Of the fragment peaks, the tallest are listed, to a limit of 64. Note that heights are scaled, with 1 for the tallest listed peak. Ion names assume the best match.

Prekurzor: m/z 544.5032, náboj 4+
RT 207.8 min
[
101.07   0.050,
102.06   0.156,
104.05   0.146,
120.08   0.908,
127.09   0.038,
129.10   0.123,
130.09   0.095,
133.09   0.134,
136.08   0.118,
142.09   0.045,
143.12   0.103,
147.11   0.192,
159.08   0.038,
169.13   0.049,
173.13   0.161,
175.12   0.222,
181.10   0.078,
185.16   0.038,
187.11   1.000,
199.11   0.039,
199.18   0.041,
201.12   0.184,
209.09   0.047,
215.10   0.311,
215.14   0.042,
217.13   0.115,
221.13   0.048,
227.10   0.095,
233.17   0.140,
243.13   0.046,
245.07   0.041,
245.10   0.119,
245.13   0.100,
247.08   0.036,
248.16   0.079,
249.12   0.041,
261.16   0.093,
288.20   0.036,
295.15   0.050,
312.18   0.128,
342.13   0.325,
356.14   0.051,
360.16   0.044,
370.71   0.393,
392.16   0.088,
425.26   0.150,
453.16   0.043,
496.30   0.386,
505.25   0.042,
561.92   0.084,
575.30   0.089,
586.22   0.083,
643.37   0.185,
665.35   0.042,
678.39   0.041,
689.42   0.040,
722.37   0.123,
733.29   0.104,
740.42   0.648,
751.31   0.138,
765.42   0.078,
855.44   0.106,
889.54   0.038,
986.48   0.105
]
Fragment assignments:
ion	m/z
E immonium	102.06
M immonium	104.05
F immonium	120.08
y1	175.12
a2	187.11
int. EP-CO	199.11
int. EP-H2O	209.09
b2	215.10
int. PF-CO	217.13
int. EP	227.10
int. FL-CO	233.17
int. ED	245.07
int. PM(ox)	245.10
int. PF	245.13
int. MD	247.08
int. FL	261.16
y2-NH3	295.15
y2	312.18
int. PED	342.13
int. EPE	356.14
int. LMD	360.16
y6++	370.71
int. PM(ox)F	392.16
y3	425.26
y4	496.30
int. PM(ox)FL	505.25
int. PEDPM(ox)	586.22
y5	643.37
int. PEDPM(ox)F	733.29
y6	740.42
int. PM(ox)FLMD	751.31
y7	855.44
y8	986.48
Peptide call: DVEPEDPM(ox)FLMDPFAIHR
Match confidence: likely, 80%
Could also be: DVEPEDPMFLM(ox)DPFAIHR (long shot, 20%)
The site of the modification is ambiguous.
Organism: Homo sapiens

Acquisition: organism=Homo sapiens. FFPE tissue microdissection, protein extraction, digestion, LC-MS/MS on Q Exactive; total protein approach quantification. Sample conditions: material: colorectal tissue, microdissected cells (FFPE); clinical group: cancer. Proteins were subjected to digestion with trypsin. Fragmentation | HCD.